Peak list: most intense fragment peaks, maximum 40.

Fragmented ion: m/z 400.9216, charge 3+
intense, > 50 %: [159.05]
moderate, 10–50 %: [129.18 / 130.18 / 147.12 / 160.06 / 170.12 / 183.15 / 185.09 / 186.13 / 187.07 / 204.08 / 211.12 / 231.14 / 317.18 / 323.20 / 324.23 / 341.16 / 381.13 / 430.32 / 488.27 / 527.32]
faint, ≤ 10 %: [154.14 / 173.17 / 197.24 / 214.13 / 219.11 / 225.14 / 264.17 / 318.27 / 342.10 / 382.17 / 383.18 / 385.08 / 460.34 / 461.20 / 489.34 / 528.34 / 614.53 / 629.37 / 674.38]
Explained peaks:
147.12: y1 +K
204.08: y2 +G
317.18: y3 +I
430.32: y4 +L
527.32: y5 +P
264.17: y5++
341.16: b3 +KLV
488.27: b4 +F
674.38: b5 +W
187.07: y2-NH3
225.14: b2-NH3
323.20: b3-H2O
214.13: a2
460.34: a4
159.05: imm. W
528.34: y5 isotope
Peptide call: KLVFWPLIGK, probability 0.99
Modifications: none
Backbone bonds with an ion: 7 of 9
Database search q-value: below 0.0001
Protein match: Uncharacterized protein (Tery_0545, Q118S9)
Precursor neutral mass: 1199.743 Da
Order not shown by the fragments: K1-V3

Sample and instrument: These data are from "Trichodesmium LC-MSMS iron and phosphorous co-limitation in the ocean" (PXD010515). Species: Trichodesmium erythraeum IMS101. Sample conditions: strain: IMS101. Enzymatic digestion was performed using trypsin. Measurements were performed with Orbitrap Fusion as the instrument. Fragment masses are of low resolution, good to about 0.5 m/z.